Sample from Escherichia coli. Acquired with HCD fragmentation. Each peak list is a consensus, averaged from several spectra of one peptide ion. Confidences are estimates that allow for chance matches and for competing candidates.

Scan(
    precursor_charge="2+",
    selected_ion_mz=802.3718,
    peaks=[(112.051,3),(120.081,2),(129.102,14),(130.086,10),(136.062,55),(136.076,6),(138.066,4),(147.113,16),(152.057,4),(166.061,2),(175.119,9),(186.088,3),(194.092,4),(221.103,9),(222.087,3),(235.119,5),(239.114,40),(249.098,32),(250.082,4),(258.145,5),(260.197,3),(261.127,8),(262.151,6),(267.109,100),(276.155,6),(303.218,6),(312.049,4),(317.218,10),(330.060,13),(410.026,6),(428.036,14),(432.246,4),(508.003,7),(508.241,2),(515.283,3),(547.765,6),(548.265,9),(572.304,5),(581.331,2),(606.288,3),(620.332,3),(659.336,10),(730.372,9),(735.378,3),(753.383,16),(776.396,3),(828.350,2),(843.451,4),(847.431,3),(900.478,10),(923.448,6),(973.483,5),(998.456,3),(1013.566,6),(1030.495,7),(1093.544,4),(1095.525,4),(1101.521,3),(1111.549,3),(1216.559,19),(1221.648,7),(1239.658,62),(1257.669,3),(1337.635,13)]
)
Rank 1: HEPELGLASGT[+79.9663]DGLK (favoured, 75%) or HEPELGLAS[+79.9663]GTDGLK (outside chance, 25%)
These differ only in where the modification sits.
Protein match: Ribosomal protein uL3 glutamine methyltransferase (prmB, P39199)
Organism: Escherichia coli
Ions assigned, assuming the first:
y1	147.113
y2	260.197
y3	317.218
y4	432.246
y8	828.350
y10	998.456
y11	1111.549
y13	1337.635
b2	267.109
b5	606.288
b7	776.396
b8	847.431
y1-H2O	129.102
y1-NH3	130.086
y5-H3PO4	515.283
y6-H3PO4	572.304
y7-H3PO4	659.336
y8-H3PO4	730.372
y9-H3PO4	843.451
y10-H3PO4	900.478
y11-H3PO4	1013.566
y11-NH3++	547.765
y13-H3PO4	1239.658
y13-H3PO4++	620.332
b2-H2O	249.098
b10-H2O	973.483
a2	239.114
precursor-H3PO4++	753.383
int PELGLA	581.331